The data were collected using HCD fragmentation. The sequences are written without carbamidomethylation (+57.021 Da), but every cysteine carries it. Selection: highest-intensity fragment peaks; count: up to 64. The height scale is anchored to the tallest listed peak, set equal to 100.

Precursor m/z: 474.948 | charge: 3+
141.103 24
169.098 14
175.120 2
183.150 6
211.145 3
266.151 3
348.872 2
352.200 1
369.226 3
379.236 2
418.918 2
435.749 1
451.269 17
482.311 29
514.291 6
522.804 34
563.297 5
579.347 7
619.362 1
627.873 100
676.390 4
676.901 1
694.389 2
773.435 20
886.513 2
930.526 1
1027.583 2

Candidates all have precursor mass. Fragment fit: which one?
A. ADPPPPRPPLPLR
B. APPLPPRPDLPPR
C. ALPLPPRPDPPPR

(B)

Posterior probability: 0.99
Labelled peaks: [(627.873, "y11++"), (522.804, "y9++"), (482.311, "y4"), (141.103, "a2"), (451.269, "y12+++"), (169.098, "b2"), (579.347, "y10++"), (183.150, "int. PL-CO"), (514.291, "y9-NH3++"), (563.297, "int. PPRPD"), (266.151, "b3"), (211.145, "int. PL"), (369.226, "y3"), (694.389, "y6"), (418.918, "y11+++"), (379.236, "b4"), (1027.583, "y9-NH3"), (175.120, "y1"), (930.526, "y8-NH3"), (352.200, "y3-NH3"), (619.362, "y11-NH3++")]